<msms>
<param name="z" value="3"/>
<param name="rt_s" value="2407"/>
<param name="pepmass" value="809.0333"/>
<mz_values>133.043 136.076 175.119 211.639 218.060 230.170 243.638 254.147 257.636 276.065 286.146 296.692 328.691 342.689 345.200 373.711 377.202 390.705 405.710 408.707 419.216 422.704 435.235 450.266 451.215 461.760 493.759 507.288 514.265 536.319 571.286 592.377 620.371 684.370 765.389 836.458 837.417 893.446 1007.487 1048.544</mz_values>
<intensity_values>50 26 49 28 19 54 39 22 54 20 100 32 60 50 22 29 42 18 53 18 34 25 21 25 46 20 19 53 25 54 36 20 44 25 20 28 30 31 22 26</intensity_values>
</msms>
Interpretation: [+229.1629]-M[+15.9949]HGLC[+57.0215]GIC[+57.0215]DENGANDFTLR, 99%
Chemical formula: C96[13C]4H158N29[15N]O34S3 | Calculated monoisotopic mass: 2424.0823 Da | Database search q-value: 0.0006 | Source protein: von Willebrand factor (Vwf, Q8CIZ8) | Organism: Mus musculus | Observed mass: 2424.078 Da
Identified fragments: 133.043 -> imm C(cam); 175.119 -> y1; 218.060 -> internal-C[+57.0215]G; 230.170 -> tag ion; 257.636 -> b2(2+); 276.065 -> internal-C[+57.0215]D; 286.146 -> b3(2+); 342.689 -> b4(2+); 377.202 -> b1; 422.704 -> b5(2+); 450.266 -> b2-CH4SO; 451.215 -> b6(2+); 507.288 -> b3-CH4SO; 514.265 -> b2; 536.319 -> y4; 571.286 -> b3; 620.371 -> b4-CH4SO; 684.370 -> b4; 765.389 -> y6; 893.446 -> y8; 1007.487 -> y9

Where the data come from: Sample species: Mus musculus. The digestion used trypsin. MS2 spectra: HCD, acquired on Q Exactive.